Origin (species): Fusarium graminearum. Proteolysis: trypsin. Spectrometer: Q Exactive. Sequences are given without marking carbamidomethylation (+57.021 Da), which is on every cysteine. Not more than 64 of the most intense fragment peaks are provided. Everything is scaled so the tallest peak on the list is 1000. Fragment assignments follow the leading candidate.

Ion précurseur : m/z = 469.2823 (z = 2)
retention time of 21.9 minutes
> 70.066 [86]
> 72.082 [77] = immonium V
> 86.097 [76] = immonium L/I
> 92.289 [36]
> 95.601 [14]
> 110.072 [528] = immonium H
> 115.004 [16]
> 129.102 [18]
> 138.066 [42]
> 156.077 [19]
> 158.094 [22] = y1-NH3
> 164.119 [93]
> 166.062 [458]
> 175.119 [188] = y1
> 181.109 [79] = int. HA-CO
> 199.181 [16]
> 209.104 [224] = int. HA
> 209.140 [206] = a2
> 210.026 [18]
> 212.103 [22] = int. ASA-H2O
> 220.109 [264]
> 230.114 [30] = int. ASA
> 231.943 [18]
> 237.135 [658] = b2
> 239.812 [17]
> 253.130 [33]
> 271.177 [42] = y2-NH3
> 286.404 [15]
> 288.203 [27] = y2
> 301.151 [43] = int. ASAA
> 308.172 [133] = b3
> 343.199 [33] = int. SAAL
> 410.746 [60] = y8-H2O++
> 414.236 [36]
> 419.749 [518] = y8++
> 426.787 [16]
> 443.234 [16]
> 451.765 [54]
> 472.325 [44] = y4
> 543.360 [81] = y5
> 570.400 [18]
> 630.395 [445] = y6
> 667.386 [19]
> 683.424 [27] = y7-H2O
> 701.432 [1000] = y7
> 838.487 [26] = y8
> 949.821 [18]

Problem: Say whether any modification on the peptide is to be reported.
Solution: No, nothing to report.

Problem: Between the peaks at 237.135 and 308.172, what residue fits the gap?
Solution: The gap equals 71.037 and corresponds to alanine (A), which has a residue mass of 71.037.

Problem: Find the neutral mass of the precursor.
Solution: From (m/z − 1.00728) × 2 we get 936.550 Da.

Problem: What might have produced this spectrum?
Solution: VHASAALIR - high